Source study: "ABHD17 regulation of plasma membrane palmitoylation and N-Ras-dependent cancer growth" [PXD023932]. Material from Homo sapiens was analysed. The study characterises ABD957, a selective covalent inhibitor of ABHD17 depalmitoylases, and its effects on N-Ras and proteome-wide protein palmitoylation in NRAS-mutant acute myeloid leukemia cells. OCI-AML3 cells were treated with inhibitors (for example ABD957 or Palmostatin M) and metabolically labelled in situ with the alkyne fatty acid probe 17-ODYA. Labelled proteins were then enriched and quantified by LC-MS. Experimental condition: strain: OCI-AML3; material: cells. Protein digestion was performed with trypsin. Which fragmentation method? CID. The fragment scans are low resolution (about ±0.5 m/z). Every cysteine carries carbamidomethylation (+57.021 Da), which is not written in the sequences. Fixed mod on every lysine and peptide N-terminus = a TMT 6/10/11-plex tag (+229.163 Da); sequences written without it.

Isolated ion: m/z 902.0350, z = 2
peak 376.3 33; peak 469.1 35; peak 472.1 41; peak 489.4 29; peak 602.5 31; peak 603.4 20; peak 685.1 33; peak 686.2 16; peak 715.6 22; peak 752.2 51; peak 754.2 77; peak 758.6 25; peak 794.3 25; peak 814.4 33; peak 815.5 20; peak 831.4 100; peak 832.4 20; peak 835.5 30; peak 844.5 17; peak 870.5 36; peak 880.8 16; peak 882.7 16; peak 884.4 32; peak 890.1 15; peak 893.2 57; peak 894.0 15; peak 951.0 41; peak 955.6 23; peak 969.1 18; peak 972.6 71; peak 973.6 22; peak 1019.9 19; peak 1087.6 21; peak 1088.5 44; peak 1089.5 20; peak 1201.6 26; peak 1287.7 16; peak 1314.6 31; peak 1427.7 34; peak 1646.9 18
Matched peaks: 376.3: y1 | 489.4: y2 | 602.5: y3 | 715.6: y4 | 844.5: y5 | 972.6: y6 | 1087.6: y7 | 1287.7: y9 | 752.2: y11^2 | 831.4: b6 | 1088.5: b8 | 1201.6: b9 | 1314.6: b10 | 1427.7: b11 | 955.6: y6-17 | 814.4: b6-17 | 893.2: precursor-18^2 | 815.5: b6-17 iso1 | 832.4: b6 iso1 | 973.6: y6 iso1 | 1089.5: b8 iso1
Potential peptides:
  ASQSLDQEILLK (almost certain)
Elemental formula: C74[13C]8H141N17[15N]2O25 | Theoretical neutral mass: 1802.0555 Da | Mass error: -0.0 ppm | Matched intensity: 58% | Bond coverage: 9 of 11 | Cleavage: one end was not made by the enzyme | Order not fixed by the main ion series: S2-Q3, S4-L5